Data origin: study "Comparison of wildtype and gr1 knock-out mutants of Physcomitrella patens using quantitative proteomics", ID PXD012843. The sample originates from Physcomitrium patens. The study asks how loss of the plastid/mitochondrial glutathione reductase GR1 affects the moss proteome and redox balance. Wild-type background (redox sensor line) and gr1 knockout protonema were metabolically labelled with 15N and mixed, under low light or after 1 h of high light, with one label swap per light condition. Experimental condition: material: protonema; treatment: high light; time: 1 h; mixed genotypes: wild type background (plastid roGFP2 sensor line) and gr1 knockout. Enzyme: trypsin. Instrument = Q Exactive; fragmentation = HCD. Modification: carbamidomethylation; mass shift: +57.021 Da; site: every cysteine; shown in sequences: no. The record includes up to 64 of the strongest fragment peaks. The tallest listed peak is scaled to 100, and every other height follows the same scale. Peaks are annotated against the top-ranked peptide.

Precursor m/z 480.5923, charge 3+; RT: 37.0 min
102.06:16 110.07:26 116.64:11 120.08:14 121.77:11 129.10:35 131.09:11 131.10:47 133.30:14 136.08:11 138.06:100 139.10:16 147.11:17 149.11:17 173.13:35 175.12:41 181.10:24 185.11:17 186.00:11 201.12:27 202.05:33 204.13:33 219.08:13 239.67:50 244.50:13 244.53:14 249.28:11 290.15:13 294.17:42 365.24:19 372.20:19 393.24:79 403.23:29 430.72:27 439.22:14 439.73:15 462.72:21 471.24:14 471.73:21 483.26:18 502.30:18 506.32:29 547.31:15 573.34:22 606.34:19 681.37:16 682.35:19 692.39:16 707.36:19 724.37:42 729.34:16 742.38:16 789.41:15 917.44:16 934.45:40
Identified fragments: 147.11 y1 +K, 204.13 y2 +G, 547.31 y5 +ETI, 439.22 y8 2+ +ESN, 934.45 y9 +G, 294.17 b2 +RH, 393.24 b3 +V, 506.32 b4 +I, 692.39 b6 +GE, 129.10 y1-H2O, 201.12 y4-NH3 2+, 365.24 a3, 102.06 immonium E, 110.07 immonium H, 439.73 y8 2+ iso1
Putative peptide: RHVIGESNETIGK
How sure: 99%
Runners-up: nothing close
Elemental formula: C60H102N20O21
Monoisotopic mass: 1438.7528 Da
Backbone bonds with an ion: 8 of 12
Source protein: Triosephosphate isomerase (PHYPA_003771, A9RB04)
Protein positions: 100-112
Protein's organism: Physcomitrium patens
Neutral mass: 1438.755 Da
Residues the ladder does not order: R1-H2, S7-N8, E9-I11